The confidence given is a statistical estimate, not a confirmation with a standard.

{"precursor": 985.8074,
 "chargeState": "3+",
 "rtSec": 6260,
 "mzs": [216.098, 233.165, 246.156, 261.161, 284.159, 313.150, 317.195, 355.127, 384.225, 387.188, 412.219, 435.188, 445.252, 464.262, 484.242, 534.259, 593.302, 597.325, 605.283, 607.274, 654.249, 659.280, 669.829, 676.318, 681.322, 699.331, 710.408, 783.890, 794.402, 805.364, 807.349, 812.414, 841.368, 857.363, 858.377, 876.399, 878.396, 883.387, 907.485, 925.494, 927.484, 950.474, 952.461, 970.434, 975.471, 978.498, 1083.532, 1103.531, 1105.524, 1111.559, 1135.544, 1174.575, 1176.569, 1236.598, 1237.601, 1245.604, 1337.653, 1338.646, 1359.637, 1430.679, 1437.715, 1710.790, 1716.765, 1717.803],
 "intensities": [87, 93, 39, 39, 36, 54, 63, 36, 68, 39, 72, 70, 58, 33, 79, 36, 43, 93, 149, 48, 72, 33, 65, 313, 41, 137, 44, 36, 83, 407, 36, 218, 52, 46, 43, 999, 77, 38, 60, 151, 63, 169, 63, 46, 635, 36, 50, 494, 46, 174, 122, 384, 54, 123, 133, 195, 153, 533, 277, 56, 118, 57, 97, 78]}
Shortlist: {"TNPVSAEILWQGNDANAAQVAEAC[+57.0215]QAAR": "50%", "TNPVSAEIIWQGNDANAAQVAEAC[+57.0215]QAAR": "50%"}
Explained peaks under the best match: b2 = 216.10, y2 = 246.16, PVS internal = 284.16, b3 = 313.15, y3 = 317.20, a4 = 384.23, VSAE internal = 387.19, b4 = 412.22, y4 = 445.25, PVSAE internal = 484.24, PVSAEI internal = 597.33, y5 = 605.28, y6 = 676.32, b7-H2O = 681.32, b7 = 699.33, b8-H2O = 794.40, y7 = 805.36, b8 = 812.41, y8-H2O = 858.38, y8 = 876.40, b9-H2O = 907.49, b9 = 925.49, y9 = 975.47, y10 = 1103.53, y11 = 1174.58, y12 = 1245.60, y13 = 1359.64, y14 = 1430.68, b16 = 1710.79, y17 = 1716.77

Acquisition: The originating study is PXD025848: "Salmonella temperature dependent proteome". Derived from Salmonella enterica subsp. enterica serovar Typhimurium str. 14028S. Experimental condition: strain: 14028s (NCTC 12023); genotype: wild type; material: whole cell lysate; treatment: growth temperature 20 °C; medium: LB medium. The digestion used trypsin. Mass spectrometer: Q Exactive.